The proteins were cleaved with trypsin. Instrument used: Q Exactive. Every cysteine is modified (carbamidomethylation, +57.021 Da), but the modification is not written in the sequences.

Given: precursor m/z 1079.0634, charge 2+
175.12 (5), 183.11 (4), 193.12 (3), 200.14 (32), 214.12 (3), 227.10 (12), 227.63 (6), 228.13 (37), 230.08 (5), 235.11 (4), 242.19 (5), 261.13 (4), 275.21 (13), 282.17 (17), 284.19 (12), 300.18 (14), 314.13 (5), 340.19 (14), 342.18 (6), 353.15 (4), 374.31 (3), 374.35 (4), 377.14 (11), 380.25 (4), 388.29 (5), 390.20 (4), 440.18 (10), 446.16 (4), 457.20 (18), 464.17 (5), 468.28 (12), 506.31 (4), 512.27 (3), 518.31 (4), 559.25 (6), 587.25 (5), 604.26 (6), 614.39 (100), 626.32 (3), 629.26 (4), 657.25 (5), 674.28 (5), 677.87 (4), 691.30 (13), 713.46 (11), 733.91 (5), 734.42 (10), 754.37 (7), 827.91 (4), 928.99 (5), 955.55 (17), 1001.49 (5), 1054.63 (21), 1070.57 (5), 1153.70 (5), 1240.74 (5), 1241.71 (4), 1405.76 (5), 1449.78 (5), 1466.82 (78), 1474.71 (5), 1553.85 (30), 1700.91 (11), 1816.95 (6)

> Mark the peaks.
a2 200.14
VN internal 214.12
PE internal 227.10
b2 228.13
ND internal 230.08
FS internal 235.11
LK internal 242.19
y2 275.21
SPE internal 314.13
PEL internal 340.19
b3 342.18
NDF internal 377.14
y3 388.29
b4-NH3 440.18
b4 457.20
NDFS internal 464.17
PELK internal 468.28
PESVV internal 512.27
b5-NH3 587.25
b5 604.26
y5 614.39
PESVVN internal 626.32
b6-NH3 674.28
b6 691.30
y6 713.46
y13++ 733.91
y8 955.55
y9 1054.63
y10 1153.70
y11 1240.74
y13-NH3 1449.78
y13 1466.82
y14 1553.85
y15 1700.91

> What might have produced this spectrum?
NLNDFSPESVVNQVPELKK
Estimated probability: 99%

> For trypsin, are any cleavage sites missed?
It contains 1, located after K18.

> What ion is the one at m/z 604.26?
m/z 604.26 is assigned as b5, that is, the first 5 residues (NLNDF), charge 1+.

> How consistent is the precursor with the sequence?
Referenced to the computed m/z of 1079.0630, the error is +0.4 ppm.

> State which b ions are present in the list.
b2, b3, b4, b5 and b6.